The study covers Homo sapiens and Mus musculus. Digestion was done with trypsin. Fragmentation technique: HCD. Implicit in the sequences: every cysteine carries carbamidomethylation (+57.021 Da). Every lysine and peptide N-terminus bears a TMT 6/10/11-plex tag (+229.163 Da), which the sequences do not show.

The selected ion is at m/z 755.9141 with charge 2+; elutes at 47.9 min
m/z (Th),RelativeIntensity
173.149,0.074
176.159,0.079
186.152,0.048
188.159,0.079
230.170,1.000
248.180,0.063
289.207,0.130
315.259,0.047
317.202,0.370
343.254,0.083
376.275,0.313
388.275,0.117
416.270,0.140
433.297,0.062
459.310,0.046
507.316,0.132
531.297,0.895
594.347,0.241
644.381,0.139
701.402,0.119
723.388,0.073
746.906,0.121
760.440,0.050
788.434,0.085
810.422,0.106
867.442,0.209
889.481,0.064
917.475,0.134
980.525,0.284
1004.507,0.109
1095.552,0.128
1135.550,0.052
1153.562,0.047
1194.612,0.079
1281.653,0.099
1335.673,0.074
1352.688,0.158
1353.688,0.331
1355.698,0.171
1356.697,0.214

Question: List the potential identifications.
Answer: SVDLGSESMK
Reliability: confident

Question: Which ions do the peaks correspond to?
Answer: 230.17 -> intact tag; 289.21 -> a1; 317.20 -> b1; 376.28 -> y1; 388.28 -> a2; 416.27 -> b2; 507.32 -> y2; 531.30 -> b3; 594.35 -> y3; 644.38 -> b4; 701.40 -> b5; 723.39 -> y4; 746.91 -> p-H2O(2+); 760.44 -> a6; 788.43 -> b6; 810.42 -> y5; 867.44 -> y6; 889.48 -> a7; 917.48 -> b7; 980.53 -> y7; 1004.51 -> b8; 1095.55 -> y8; 1135.55 -> b9; 1194.61 -> y9